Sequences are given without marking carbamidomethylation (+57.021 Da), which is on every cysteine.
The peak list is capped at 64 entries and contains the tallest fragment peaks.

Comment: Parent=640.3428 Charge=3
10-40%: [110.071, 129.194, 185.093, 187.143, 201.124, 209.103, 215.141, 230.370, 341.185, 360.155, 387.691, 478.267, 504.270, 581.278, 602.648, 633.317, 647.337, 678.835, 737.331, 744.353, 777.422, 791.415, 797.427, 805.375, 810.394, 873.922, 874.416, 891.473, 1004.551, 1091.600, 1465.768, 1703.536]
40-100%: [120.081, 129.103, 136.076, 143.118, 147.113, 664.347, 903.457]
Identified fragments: 147.113: y1 +K; 478.267: y4 +SIM; 664.347: y5 +W; 777.422: y6 +L; 891.473: y7 +N; 1004.551: y8 +L; 1091.600: y9 +S; 1465.768: y12 +PNY; 797.427: y13++ +K; 903.457: y15++ +PD; 602.648: y15+++; 129.103: y1-H2O; 136.076: imm Y
Hits:
* IPDKPNYSLNLWSIMK | firm
Monoisotopic mass: 1918.0023 Da; Precursor error: +2.2 ppm; Share of listed intensity explained: 46%; Measured neutral mass: 1918.007 Da

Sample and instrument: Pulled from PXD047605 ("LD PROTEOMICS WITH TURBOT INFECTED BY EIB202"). Organism of origin: Scophthalmus maximus. Sample conditions: material: liver lipid droplets; time: 48 hours post-injection; treatment: PBS injection (control). The proteins were cleaved with trypsin. The fragmentation method was HCD, and the measurements were made on Q Exactive HF.